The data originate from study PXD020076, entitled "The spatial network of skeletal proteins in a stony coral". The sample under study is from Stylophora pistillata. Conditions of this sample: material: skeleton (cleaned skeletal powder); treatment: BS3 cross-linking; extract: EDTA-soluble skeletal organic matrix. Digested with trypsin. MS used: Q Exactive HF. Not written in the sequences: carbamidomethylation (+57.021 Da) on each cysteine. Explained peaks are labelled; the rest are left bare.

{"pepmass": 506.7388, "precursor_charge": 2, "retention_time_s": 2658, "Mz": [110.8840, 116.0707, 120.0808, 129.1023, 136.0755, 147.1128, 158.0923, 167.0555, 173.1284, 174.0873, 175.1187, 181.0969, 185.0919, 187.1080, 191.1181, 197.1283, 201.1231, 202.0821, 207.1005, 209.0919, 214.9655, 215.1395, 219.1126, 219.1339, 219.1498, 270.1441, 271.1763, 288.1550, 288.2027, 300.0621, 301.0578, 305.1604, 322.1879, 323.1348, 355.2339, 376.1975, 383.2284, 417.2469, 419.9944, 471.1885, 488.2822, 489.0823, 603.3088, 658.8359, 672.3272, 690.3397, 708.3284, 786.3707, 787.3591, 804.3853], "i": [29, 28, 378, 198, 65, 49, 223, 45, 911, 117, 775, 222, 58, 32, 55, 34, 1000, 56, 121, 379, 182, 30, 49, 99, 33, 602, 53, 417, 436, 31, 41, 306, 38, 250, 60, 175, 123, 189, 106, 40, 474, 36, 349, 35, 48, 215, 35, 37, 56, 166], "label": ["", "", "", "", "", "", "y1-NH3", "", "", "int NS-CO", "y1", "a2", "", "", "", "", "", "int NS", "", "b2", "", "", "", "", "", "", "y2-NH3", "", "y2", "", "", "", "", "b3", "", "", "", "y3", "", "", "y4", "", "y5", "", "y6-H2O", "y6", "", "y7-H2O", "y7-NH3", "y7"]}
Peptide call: (-17.03)-QPNSDAELR
Chance of being right: 99%
PTMs: cyclisation to pyroglutamate on the N-terminus | Calculated monoisotopic mass: 1011.4621 Da | Error: +0.9 ppm | Explained intensity: 43% | Cleavages seen: 7 of 8 | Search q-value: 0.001 | Protein match: Vitellogenin (AWC38_SpisGene2954, A0A2B4SSW5) | Protein positions: 405-413 | Species: Stylophora pistillata